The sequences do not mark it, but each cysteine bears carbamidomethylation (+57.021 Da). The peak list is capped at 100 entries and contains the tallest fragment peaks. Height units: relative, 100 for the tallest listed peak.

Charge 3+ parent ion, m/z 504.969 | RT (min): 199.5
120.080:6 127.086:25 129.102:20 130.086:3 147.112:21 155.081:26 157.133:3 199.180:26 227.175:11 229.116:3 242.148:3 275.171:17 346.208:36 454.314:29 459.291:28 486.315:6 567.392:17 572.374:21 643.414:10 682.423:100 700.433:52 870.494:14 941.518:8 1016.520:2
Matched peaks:
  147.112 y1 +K
  275.171 y3 +GA
  346.208 y4 +A
  459.291 y5 +I
  572.374 y6 +L
  643.414 y7 +A
  700.433 y8 +G
  454.314 b4
  567.392 b5 +L
  682.423 b6 +D
  870.494 b8 +MG
  941.518 b9 +A
  129.102 y1-H2O
  130.086 y1-NH3
  127.086 b2-NH3++
  199.180 internal-LL-CO
  227.175 internal-LL
  229.116 internal-LD
  242.148 internal-GAL
What it could be:
1. RLLALDMGALIAGAK (0.99)
Modifications: none
Explained intensity: 91%
Cleavages seen: 10 of 14
From protein: Chaperone protein ClpB (clpB, Q88Q71)
Observed mass: 1511.885 Da
Residues the ladder does not order: R1-A4, G13-A14

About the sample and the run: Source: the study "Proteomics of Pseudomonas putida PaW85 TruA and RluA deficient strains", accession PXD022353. Organism of origin: Pseudomonas putida KT2440. Conditions of this sample: strain: PaW85 (KT2440 isogenic); material: whole cells; genotype: wild type; medium: M9 glucose + casamino acids; time: mid-log phase. The peptides come from proteins digested with trypsin. Spectra from LTQ Orbitrap XL.